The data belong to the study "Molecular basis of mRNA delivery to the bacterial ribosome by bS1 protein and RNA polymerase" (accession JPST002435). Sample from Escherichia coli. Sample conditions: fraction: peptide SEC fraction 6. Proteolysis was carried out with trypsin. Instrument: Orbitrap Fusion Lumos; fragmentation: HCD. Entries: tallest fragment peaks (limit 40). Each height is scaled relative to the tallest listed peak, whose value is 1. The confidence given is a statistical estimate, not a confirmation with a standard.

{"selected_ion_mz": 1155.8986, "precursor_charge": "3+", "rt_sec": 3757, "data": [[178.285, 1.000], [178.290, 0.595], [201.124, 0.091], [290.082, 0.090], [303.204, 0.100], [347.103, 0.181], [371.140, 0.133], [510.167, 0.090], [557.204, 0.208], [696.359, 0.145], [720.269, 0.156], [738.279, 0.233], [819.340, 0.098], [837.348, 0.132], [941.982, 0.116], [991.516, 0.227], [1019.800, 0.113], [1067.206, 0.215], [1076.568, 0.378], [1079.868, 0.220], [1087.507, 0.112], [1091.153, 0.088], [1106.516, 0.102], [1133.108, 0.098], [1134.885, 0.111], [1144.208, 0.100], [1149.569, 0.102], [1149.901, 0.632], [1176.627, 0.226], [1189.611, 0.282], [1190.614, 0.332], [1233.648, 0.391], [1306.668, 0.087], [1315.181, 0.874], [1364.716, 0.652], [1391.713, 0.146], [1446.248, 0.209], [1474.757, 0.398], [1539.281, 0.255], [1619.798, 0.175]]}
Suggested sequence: EVC[Carbamidomethyl]EGYVYNSIGIVTYLNPFIGHHN[Deamidated]GDIVGK (confidence 0.65)
Fragment matches: a2 (201.124); C[Carbamidomethyl]E internal (290.082); y3 (303.204); C[Carbamidomethyl]EG internal (347.103); b3-H2O (371.140); C[Carbamidomethyl]EGY internal (510.167); b5-H2O (557.204); y13++ (696.359); b6-H2O (720.269); b6 (738.279); b7-H2O (819.340); b7 (837.348); y17++ (941.982); y18++ (991.516); y20++ (1076.568); y29+++ (1079.868); y21++ (1133.108); parent-H2O+++ (1149.901); y22++ (1176.627); y23++ (1233.648); y24-NH3++ (1306.668); y24++ (1315.181); y25++ (1364.716); y13 (1391.713); y26++ (1446.248); y27++ (1474.757); y28++ (1539.281)